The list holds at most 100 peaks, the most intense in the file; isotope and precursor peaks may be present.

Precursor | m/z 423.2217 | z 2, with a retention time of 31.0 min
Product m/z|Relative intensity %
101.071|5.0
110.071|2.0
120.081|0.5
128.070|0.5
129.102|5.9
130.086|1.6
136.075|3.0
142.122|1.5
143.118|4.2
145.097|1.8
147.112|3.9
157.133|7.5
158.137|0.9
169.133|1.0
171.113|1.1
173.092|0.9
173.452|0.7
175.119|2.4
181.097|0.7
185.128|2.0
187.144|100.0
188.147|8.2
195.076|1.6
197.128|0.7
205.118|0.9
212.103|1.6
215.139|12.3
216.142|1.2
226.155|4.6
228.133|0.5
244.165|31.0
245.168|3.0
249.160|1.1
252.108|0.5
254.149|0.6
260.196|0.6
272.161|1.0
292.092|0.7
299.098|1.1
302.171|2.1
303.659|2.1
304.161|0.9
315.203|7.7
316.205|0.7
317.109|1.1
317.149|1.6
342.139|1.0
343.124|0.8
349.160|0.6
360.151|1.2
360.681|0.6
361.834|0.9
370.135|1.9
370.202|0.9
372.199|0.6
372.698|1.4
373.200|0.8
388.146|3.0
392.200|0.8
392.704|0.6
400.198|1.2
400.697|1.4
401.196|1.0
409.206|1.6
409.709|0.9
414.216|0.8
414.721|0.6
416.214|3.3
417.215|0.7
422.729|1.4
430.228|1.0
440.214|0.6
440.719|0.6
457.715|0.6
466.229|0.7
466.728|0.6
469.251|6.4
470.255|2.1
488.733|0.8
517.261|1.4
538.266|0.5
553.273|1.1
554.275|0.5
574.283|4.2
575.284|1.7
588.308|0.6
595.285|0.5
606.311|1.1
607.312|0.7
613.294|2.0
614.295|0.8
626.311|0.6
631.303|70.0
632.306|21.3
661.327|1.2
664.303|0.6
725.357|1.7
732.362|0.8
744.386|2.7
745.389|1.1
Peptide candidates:
1. TLGGSDAPK, probability 99%
Elemental formula: C35H60N10O14
Theoretical neutral mass: 844.4290 Da
Mass error: -0.2 ppm
Neutral mass: 844.429 Da
Order not shown by the fragments: none
Ions assigned: [(187.14, "a2"), (631.30, "y7"), (244.17, "y2"), (632.31, "y7 13C"), (215.14, "b2"), (188.15, "a2 13C"), (315.20, "y3"), (129.10, "y1-H2O"), (226.16, "y2-H2O"), (574.28, "y6"), (143.12, "int. LG-CO"), (147.11, "y1"), (416.21, "b5"), (245.17, "y2 13C"), (744.39, "y8"), (613.29, "y7-H2O"), (575.28, "y6 13C"), (130.09, "y1-NH3"), (372.70, "y8++"), (517.26, "y5"), (216.14, "b2 13C"), (171.11, "int. LG"), (745.39, "y8 13C"), (317.11, "int. GGSD"), (272.16, "b3"), (430.23, "y4"), (414.22, "parent-H2O++"), (614.30, "y7-H2O 13C"), (373.20, "y8++ 13C"), (316.21, "y3 13C"), (197.13, "b2-H2O"), (417.22, "b5 13C"), (254.15, "b3-H2O"), (414.72, "parent-H2O++ 13C"), (228.13, "int. LGG")]

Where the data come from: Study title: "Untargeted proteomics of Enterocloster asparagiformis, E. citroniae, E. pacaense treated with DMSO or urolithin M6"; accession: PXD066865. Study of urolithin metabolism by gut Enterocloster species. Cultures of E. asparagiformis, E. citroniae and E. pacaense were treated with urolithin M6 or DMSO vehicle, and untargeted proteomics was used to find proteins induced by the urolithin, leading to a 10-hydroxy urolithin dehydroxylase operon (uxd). Conditions of this sample: material: cell lysate; treatment: vehicle (DMSO); time: 4 h. Cleavage enzyme: trypsin. Spectra from Orbitrap Fusion.